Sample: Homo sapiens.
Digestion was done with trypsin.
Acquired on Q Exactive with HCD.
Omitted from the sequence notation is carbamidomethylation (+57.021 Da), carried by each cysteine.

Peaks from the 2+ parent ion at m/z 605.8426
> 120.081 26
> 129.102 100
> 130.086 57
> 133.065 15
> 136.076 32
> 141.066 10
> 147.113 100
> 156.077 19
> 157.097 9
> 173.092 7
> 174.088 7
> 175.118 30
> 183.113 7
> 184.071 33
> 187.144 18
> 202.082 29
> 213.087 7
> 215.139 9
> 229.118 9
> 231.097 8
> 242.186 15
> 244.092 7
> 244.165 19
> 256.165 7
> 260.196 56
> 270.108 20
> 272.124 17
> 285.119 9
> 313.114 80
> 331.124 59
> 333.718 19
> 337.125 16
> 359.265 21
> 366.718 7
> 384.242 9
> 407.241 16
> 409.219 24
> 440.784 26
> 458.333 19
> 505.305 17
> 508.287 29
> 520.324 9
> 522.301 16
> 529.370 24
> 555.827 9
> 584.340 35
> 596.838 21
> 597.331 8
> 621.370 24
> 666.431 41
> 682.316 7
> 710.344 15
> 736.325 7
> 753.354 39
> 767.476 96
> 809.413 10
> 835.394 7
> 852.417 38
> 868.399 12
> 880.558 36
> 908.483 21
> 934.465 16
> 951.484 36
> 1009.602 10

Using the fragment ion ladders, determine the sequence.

The precursor is at m/z 605.8426, its charge is 2+, and its neutral mass is 1209.671 Da.

y ions in order from the C-terminus, measured from water plus a proton (19.018):
y1 147.113: +128.095 = K
y2 260.196: +113.083 = L/I
y3 359.265: +99.069 = V
y4 458.333: +99.068 = V
y5 529.370: +71.037 = A
y6 666.431: +137.061 = H
y7 767.476: +101.045 = T
y8 880.558: +113.082 = L/I
y9 1009.602: +129.044 = E
What remains between the final y ion and the whole peptide (MH+)? 201.08 = possibly N + S (order not shown)

b ions: N-terminus first, starting mass one proton (1.007):
b2 202.082: +201.075 = possibly N + S (order not shown)
b3 331.124: +129.042 = E
b? 682.316: +351.192 = a stretch of undetermined residues
b? 753.354: +71.038 = A
b? 852.417: +99.063 = V
b? 951.484: +99.067 = V
Subtracting water and the last b ion from MH+: 241.18 = possibly K + L/I (order not shown)

What the steps support is (201.075 Da)ELTHAVVLK; they leave the rest open. L stands for leucine or isoleucine, which have the same mass.

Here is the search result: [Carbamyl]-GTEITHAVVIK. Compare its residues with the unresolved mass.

Gap 201.075 -> [Carbamyl]-GT (201.075)
Peptide mass: 1209.672 Da (calculated).

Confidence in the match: very likely, 85%
What each peak is:
* 129.102 = y1-18
* 147.113 = y1
* 767.476 = y7
* 313.114 = b3-18
* 331.124 = b3
* 130.086 = y1-17
* 260.196 = y2
* 666.431 = y6
* 753.354 = b7
* 852.417 = b8
* 880.558 = y8
* 951.484 = b9
* 184.071 = b2-18
* 202.082 = b2
* 440.784 = y8^2+
* 409.219 = internal THAV
* 529.370 = y5
* 596.838 = precursor-18^2+
* 359.265 = y3
* 333.718 = y6^2+
* 458.333 = y4
* 187.144 = internal IT-28
* 505.305 = y9^2+
* 407.241 = internal HAVV
* 242.186 = y2-18
* 1009.602 = y9
* 384.242 = y7^2+
* 555.827 = y10^2+
* 215.139 = internal IT
* 597.331 = precursor-17^2+
* 231.097 = internal TE
* 682.316 = b6
* 174.088 = a2
* 213.087 = internal TE-18